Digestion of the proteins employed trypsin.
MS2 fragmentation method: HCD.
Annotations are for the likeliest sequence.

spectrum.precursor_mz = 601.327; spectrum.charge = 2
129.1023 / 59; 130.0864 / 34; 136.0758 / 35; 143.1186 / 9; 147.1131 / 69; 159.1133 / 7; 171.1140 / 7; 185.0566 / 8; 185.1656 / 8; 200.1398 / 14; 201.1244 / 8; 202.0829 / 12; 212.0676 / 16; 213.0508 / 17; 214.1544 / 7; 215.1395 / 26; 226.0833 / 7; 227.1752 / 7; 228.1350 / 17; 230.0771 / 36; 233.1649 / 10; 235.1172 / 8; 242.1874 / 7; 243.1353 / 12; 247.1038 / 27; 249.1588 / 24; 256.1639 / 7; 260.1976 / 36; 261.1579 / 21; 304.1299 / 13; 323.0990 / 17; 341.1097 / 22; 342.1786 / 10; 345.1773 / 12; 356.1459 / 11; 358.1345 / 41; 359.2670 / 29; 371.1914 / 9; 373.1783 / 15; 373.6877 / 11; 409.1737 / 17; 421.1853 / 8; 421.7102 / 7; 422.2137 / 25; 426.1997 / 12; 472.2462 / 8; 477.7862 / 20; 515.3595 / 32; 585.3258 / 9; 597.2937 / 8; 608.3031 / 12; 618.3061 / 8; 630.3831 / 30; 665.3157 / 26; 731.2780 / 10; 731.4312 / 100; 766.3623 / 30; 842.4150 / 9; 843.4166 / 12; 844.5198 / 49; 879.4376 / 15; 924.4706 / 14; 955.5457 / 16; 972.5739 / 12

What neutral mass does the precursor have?
1200.639 Da, found by subtracting 1.00728 from the m/z and multiplying the difference by 2.

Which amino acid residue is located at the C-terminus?
The residue is lysine (K).

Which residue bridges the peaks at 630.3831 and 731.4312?
The separation is 101.0481, consistent with threonine (T) at residue mass 101.0477.

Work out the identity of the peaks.
147.1131,y1
260.1976,y2
359.2670,y3
515.3595,y5
630.3831,y6
731.4312,y7
844.5198,y8
972.5739,y9
230.0771,b2
358.1345,b3
129.1023,y1-H2O
130.0864,y1-NH3
242.1874,y2-H2O
955.5457,y9-NH3
477.7862,y9-H2O(2+)
212.0676,b2-H2O
213.0508,b2-NH3
341.1097,b3-NH3
202.0829,a2
215.1395,int(LT)
256.1639,int(GVV)
371.1914,int(DGVV)

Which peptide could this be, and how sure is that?
DNQLTDGVVIK
Confidence in the match: 99%

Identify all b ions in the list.
b2 and b3.